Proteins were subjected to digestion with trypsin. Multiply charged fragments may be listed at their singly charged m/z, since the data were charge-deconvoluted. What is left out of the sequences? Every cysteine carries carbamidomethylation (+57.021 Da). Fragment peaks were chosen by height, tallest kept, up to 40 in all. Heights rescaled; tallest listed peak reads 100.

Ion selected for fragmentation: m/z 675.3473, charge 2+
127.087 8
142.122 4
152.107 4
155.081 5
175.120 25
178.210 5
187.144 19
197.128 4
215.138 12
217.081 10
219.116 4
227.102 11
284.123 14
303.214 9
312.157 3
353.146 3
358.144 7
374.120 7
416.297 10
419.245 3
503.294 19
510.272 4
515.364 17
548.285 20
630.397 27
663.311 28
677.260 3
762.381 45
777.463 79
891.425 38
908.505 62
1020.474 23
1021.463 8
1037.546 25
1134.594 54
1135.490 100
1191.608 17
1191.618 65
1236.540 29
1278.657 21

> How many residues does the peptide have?
Peptide length = 12 residues.

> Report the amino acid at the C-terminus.
Arginine [R].

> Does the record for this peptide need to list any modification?
No.

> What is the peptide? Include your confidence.
- ASGPEMFDVIKR (prob. 99%)

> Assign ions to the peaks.
y1 = 175.120, y2 = 303.214, y3 = 416.297, y4 = 515.364, y5 = 630.397, y6 = 777.463, y7 = 908.505, y8 = 1037.546, y9 = 1134.594, y10 = 1191.618, y11 = 1278.657, y8-H2O++ = 510.272, int(GP-CO) = 127.087, int(GP) = 155.081, int(PE) = 227.102, int(GPE) = 284.123, int(PEM) = 358.144

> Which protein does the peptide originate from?
Sepiapterin reductase (LOC113497302, A0A7E5VW86, Trichoplusia ni), residues 78 to 89.

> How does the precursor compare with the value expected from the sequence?
The theoretical m/z is 675.3477, which gives an error of -0.6 ppm.

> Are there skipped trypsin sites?
1, C-terminal to K11.